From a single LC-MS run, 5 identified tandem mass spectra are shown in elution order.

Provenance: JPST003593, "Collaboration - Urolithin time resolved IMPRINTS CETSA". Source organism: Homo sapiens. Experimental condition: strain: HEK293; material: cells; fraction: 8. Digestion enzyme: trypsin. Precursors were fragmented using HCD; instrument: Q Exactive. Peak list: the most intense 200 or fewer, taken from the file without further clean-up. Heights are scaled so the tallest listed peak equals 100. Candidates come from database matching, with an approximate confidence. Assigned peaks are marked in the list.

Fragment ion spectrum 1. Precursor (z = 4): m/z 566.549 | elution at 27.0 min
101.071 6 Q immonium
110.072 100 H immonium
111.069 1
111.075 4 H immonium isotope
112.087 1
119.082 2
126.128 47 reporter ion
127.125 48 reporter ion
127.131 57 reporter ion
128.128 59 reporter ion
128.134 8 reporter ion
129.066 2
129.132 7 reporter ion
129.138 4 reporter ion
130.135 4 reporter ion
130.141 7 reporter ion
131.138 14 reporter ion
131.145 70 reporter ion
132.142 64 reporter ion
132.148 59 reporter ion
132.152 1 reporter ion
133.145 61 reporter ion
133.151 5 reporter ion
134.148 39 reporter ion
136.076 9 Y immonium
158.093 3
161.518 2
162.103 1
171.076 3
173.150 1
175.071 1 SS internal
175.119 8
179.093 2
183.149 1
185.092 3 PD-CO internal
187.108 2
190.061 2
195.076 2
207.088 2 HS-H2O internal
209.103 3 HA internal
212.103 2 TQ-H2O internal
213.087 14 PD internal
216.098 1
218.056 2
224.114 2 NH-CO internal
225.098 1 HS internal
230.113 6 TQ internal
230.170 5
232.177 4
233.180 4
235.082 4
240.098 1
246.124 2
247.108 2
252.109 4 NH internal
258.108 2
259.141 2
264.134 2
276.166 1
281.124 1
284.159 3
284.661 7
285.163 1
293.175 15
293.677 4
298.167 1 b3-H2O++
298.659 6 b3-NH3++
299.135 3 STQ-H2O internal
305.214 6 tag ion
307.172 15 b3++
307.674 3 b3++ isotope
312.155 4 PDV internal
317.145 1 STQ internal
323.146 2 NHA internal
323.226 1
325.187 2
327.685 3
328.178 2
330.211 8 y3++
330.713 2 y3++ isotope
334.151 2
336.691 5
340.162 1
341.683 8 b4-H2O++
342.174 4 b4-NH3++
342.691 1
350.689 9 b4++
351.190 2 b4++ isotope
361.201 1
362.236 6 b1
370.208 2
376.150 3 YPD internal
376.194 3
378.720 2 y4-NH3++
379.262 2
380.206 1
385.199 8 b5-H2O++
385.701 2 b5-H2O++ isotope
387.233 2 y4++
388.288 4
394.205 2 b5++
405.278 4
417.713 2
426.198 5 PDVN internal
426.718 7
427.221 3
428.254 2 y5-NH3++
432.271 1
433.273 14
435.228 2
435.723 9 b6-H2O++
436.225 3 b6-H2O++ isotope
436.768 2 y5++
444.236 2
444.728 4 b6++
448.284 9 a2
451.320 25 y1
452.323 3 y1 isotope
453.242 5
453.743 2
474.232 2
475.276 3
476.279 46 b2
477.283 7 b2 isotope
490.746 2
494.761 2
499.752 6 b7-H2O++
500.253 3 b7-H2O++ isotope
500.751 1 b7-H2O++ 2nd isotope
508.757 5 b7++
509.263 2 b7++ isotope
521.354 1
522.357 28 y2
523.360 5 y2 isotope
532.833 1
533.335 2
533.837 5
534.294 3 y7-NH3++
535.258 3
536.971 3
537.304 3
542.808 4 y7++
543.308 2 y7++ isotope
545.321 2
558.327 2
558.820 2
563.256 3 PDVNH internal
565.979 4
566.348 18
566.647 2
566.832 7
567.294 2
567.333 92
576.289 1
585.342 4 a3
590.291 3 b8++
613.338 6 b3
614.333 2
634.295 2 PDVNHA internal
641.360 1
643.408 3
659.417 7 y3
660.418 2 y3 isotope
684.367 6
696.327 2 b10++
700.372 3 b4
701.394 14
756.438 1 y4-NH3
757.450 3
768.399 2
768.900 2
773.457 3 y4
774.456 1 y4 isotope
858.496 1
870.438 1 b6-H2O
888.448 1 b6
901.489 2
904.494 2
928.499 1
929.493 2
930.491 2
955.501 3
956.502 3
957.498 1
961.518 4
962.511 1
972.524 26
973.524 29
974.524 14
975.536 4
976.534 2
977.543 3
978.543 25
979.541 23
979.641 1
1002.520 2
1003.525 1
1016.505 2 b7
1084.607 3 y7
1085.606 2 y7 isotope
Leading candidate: [TMTpro]-GNHSSTQYPDVNHAK[TMTpro]
Conf.: 99%
Protein match: Malate dehydrogenase, cytoplasmic (MDH1, P40925) | Observed mass: 2262.167 Da

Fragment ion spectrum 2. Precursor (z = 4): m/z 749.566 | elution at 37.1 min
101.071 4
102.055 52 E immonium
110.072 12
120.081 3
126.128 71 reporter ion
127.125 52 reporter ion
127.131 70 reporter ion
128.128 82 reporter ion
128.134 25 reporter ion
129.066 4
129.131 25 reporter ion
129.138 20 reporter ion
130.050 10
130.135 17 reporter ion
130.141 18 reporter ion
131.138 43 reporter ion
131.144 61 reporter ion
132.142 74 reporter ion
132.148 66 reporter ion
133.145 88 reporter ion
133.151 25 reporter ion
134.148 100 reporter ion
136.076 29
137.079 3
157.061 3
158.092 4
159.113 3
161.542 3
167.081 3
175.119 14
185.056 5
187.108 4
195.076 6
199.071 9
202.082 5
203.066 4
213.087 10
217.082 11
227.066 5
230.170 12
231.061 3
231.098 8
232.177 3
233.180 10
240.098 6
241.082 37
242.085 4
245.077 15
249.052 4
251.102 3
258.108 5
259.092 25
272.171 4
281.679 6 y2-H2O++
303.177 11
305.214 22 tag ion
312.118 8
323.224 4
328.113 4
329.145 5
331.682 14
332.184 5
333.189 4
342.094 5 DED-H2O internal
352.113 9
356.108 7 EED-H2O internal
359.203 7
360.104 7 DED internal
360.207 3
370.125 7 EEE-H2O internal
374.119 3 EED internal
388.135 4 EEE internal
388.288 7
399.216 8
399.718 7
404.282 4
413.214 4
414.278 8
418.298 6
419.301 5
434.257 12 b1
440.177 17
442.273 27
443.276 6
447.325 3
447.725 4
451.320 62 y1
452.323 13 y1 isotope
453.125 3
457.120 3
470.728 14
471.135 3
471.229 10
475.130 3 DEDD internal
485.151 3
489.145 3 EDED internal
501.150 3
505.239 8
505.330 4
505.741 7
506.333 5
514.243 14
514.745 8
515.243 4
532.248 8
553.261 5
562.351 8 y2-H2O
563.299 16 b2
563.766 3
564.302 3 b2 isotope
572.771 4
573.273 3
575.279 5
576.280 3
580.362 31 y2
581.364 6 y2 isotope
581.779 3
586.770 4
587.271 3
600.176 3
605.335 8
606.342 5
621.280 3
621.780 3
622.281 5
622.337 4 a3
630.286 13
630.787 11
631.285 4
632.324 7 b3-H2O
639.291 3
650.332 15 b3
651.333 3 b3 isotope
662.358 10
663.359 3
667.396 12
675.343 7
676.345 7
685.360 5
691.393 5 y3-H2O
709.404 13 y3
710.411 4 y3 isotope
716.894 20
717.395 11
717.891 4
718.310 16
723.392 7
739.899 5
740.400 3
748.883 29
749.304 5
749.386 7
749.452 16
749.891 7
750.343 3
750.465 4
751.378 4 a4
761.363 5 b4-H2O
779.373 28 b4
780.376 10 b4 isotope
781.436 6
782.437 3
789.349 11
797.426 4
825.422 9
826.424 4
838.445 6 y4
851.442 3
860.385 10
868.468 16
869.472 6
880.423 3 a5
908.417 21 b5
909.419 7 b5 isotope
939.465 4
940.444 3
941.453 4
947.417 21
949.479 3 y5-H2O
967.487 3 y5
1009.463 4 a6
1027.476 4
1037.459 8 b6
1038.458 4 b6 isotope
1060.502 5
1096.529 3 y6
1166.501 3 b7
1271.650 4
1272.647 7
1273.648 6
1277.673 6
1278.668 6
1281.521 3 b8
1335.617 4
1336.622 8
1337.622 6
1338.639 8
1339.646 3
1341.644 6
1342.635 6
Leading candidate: [TMTpro]-EESEEEEDEDDEEEEEEEK[TMTpro] as its M+1 isotope
Conf.: 99%
Protein match: Protein DEK (DEK, P35659) | Observed mass: 2994.235 Da (M+1 peak)

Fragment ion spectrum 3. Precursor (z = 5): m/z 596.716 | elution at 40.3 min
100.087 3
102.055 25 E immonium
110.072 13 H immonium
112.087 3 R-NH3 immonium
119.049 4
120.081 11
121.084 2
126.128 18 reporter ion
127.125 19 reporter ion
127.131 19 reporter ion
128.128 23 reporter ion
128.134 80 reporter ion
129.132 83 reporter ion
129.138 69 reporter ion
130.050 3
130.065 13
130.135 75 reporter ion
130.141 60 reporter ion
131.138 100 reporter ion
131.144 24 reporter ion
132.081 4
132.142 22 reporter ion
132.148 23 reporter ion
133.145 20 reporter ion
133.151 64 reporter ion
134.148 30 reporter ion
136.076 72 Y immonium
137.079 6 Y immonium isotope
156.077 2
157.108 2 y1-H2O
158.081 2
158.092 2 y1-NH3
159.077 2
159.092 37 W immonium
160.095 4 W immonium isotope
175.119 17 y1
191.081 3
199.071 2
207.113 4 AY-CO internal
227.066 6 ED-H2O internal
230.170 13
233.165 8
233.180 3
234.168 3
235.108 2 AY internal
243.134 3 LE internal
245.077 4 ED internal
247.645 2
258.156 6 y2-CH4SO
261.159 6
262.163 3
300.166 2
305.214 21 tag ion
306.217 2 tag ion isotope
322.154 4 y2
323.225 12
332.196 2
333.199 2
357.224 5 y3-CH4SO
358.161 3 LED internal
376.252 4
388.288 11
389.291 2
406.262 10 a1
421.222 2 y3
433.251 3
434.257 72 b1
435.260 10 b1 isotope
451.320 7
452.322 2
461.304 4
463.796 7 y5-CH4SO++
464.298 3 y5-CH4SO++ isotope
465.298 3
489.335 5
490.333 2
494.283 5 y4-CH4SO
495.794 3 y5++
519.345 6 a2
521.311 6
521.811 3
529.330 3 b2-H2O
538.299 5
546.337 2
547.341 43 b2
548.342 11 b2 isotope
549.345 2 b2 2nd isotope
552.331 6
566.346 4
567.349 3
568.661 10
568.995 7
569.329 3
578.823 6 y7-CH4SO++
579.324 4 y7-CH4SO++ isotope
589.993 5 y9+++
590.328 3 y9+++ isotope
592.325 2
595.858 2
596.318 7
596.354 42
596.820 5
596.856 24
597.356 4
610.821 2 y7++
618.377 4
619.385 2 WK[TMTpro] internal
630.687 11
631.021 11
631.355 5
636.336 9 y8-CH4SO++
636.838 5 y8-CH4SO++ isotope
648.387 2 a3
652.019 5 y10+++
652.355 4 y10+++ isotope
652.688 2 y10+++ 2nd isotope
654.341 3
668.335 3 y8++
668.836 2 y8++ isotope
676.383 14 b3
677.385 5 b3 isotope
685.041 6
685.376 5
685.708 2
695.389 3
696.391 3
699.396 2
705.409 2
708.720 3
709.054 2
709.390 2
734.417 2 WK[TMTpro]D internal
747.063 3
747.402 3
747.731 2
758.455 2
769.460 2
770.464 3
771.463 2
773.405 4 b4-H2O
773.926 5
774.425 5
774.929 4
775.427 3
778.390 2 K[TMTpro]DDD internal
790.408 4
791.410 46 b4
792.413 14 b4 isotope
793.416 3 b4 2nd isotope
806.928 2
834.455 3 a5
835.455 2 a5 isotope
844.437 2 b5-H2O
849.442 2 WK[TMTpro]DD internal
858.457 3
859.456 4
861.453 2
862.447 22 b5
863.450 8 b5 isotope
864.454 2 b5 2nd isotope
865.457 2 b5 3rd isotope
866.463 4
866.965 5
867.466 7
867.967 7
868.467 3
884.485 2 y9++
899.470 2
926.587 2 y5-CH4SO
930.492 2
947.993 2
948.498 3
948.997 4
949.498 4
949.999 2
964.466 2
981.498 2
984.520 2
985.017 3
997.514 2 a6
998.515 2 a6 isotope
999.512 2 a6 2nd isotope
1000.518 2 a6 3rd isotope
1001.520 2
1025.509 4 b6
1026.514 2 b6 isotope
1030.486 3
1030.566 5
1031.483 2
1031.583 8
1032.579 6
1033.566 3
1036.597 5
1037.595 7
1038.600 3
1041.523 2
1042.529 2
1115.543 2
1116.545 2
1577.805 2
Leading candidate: [TMTpro]-ELEDAYWK[TMTpro]DDDK[TMTpro]HVM[Oxidation]R as its M+1 isotope
Conf.: 99%
Protein match: Coiled-coil domain-containing protein 124 (CCDC124, Q96CT7) | Observed mass: 2978.544 Da (M+1 peak)

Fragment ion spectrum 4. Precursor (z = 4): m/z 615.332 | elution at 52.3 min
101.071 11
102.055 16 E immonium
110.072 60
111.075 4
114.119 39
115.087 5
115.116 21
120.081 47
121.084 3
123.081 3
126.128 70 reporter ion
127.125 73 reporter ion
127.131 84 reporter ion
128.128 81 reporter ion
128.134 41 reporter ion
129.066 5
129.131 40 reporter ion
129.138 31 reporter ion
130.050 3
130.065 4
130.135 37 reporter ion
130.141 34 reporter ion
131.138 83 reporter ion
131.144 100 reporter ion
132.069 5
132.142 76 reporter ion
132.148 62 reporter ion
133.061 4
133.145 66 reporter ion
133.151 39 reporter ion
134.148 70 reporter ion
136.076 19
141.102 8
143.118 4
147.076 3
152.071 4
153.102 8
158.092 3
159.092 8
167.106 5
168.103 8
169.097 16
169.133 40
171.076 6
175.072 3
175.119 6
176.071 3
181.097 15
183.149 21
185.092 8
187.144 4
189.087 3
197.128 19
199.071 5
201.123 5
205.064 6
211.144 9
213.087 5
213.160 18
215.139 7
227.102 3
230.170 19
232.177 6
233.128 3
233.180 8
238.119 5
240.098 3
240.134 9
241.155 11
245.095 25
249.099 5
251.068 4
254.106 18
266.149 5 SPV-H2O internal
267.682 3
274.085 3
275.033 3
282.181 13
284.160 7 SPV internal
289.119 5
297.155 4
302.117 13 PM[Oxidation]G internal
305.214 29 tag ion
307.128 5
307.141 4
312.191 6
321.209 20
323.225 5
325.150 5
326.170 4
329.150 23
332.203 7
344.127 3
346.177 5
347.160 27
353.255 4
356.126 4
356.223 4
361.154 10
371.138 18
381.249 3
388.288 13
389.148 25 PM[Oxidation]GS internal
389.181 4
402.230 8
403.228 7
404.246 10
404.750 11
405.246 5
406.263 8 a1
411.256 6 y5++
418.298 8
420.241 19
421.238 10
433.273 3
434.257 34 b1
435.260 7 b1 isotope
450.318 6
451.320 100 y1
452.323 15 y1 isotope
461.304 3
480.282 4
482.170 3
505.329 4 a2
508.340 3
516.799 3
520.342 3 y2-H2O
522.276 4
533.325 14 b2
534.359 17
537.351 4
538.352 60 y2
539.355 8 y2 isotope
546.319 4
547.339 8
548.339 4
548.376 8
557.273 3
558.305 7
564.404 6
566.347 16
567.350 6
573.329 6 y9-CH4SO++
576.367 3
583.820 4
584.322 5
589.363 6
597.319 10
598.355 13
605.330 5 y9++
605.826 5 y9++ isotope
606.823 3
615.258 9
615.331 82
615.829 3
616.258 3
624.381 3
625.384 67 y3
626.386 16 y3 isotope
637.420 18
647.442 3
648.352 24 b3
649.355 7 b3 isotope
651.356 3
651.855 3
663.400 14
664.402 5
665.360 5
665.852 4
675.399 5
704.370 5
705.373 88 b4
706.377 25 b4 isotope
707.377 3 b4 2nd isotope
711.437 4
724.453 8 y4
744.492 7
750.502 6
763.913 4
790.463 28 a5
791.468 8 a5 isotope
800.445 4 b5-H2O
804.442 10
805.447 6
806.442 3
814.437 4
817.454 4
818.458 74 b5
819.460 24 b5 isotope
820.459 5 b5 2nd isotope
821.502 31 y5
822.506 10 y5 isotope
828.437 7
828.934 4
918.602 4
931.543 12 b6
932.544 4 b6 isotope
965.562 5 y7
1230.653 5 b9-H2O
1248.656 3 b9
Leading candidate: [TMTpro]-EVDGLLTSEPM[Oxidation]GSPVSSK[TMTpro] as its M+1 isotope
Conf.: 99%
Protein match: Ataxin-2-like protein (ATXN2L, Q8WWM7) | Observed mass: 2457.299 Da (M+1 peak)

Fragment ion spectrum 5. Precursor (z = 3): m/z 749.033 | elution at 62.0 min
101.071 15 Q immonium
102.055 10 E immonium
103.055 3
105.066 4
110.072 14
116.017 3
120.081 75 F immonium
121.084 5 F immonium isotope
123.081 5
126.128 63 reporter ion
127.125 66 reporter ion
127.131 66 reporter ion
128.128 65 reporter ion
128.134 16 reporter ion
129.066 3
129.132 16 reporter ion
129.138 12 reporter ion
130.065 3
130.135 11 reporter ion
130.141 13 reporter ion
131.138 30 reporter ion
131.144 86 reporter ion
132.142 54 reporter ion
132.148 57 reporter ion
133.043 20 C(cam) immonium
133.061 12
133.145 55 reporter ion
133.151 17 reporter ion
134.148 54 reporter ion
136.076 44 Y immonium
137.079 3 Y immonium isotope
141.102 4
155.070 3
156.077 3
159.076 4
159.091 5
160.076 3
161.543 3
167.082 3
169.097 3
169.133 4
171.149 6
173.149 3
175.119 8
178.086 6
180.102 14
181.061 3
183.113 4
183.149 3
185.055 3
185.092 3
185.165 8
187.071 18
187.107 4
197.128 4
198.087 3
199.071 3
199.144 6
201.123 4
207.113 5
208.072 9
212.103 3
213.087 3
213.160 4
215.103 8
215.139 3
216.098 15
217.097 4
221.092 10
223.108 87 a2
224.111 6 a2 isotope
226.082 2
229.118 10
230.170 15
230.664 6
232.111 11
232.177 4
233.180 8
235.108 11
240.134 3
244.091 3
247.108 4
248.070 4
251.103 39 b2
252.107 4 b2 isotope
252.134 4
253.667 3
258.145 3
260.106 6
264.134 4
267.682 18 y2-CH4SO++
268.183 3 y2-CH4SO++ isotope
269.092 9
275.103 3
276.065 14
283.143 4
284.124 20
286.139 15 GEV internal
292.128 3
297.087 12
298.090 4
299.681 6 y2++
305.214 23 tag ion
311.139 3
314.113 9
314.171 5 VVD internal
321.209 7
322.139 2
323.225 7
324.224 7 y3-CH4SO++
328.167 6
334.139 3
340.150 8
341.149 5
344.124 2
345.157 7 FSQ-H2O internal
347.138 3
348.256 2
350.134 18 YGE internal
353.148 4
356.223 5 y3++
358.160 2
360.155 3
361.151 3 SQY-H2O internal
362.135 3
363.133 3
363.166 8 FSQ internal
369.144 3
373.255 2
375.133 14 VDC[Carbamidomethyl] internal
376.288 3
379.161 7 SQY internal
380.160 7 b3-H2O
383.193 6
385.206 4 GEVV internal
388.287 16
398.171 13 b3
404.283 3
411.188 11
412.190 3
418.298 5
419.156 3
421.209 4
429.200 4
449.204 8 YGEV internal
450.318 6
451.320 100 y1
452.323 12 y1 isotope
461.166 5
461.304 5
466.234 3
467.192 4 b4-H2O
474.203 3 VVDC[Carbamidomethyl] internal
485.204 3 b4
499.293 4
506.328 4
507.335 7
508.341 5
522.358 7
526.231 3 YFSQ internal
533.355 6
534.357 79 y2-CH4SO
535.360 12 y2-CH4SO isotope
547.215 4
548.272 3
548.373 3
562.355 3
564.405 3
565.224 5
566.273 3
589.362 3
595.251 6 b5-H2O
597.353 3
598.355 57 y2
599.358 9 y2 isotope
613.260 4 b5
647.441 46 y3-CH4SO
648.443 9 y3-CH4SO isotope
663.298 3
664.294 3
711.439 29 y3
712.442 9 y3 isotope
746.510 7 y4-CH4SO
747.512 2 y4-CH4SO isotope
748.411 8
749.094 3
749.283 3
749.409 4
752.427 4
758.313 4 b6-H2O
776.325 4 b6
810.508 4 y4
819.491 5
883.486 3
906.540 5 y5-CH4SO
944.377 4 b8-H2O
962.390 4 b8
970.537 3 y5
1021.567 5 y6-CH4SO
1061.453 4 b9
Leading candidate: SYFSQYGEVVDC[Carbamidomethyl]VIM[Oxidation]K[TMTpro]
Conf.: 99%
Protein match: DAZ-associated protein 1 (DAZAP1, Q96EP5) | Observed mass: 2244.077 Da